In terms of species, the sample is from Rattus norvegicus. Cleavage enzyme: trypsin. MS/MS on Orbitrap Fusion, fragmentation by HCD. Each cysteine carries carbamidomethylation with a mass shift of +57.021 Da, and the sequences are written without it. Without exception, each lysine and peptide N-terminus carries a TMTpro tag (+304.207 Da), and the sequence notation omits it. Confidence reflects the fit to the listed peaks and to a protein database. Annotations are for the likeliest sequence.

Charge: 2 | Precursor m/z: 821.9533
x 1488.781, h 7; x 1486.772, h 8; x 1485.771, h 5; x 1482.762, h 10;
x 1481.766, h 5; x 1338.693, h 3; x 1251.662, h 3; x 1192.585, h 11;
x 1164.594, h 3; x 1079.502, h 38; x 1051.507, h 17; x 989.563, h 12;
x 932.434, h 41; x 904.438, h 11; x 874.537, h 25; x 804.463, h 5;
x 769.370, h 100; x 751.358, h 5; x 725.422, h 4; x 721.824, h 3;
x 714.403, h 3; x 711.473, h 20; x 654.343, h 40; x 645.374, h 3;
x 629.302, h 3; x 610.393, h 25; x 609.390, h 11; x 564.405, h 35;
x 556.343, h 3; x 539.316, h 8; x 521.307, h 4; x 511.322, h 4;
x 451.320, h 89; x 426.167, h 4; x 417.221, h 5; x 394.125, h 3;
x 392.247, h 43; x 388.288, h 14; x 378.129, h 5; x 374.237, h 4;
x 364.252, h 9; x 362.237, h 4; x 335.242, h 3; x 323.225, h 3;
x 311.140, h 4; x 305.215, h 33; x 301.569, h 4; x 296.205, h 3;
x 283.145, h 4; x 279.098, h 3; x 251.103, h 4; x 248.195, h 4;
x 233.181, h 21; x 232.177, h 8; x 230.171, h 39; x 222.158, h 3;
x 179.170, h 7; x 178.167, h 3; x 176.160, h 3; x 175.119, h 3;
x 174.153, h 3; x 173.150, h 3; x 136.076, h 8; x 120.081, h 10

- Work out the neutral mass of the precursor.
  Subtract 1.00728 from the m/z and multiply the result by 2: 1641.892 Da.

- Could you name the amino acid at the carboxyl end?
  K, lysine.

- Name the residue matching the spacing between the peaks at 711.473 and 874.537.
  The interval measures 163.064 and matches tyrosine (Y), residue mass 163.063.

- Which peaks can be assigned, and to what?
  120.08 [imm. F]; 136.08 [imm. Y]; 251.10 [int. DY-CO]; 279.10 [int. DY]; 283.15 [int. YF-CO]; 305.22 [tag ion]; 311.14 [int. YF]; 364.25 [a1]; 378.13 [int. FDD]; 392.25 [b1]; 394.13 [int. DDY]; 426.17 [int. DYF]; 451.32 [y1]; 511.32 [a2]; 521.31 [b2-H2O]; 539.32 [b2]; 564.41 [y2]; 654.34 [b3]; 711.47 [y3]; 751.36 [b4-H2O]; 769.37 [b4]; 874.54 [y4]; 904.44 [a5]; 932.43 [b5]; 989.56 [y5]; 1051.51 [a6]; 1079.50 [b6]; 1164.59 [a7]; 1192.59 [b7]; 1251.66 [y7]

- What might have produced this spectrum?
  {"SFDDYFLK": 0.99}

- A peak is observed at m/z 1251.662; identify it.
  The peak at m/z 1251.662 is the ion y7, which here means the last 7 residues (FDDYFLK), charge 1+.

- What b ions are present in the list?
  b1, b2, b3, b4, b5, b6 and b7.